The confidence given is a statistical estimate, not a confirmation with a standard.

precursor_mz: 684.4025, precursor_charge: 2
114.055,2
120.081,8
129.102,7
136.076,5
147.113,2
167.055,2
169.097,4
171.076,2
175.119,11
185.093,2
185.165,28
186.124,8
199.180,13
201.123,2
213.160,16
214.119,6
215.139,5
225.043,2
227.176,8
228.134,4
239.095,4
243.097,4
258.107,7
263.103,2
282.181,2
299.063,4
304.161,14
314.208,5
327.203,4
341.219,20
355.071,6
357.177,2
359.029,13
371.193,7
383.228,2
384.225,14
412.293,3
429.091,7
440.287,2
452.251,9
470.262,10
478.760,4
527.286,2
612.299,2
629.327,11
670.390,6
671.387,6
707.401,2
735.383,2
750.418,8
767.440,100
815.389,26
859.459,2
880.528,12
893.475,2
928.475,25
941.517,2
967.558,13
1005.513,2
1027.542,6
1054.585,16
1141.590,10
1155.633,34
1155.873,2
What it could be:
#1 VITSSIPPIVGER - 90%
Modifications: none
Chemical formula: C61H106N16O19
Precursor error: +6.2 ppm
Explained intensity: 52%
Backbone bonds with an ion: 8 of 12
From protein: Delta-1-pyrroline-5-carboxylate synthase (LOC101244293, A0A3Q7GTM3)
Location: 451-463
Precursor neutral mass: 1366.790 Da
Marked peaks:
175.119,y1 +R
304.161,y2 +E
670.390,y6
767.440,y7 +P
384.225,y7++
880.528,y8 +I
967.558,y9 +S
1054.585,y10 +S
1155.633,y11 +T
213.160,b2 +VI
314.208,b3 +T
750.418,y7-NH3
383.228,b4-H2O
470.262,b5-H2O
185.165,a2
201.123,int SI
215.139,int IT

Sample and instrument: Sample organism: Solanum lycopersicum. Conditions of this sample: strain: Micro-Tom; material: stamens from 10 mm floral buds. The protein sample was treated with trypsin for digestion. The spectra were recorded on Q Exactive.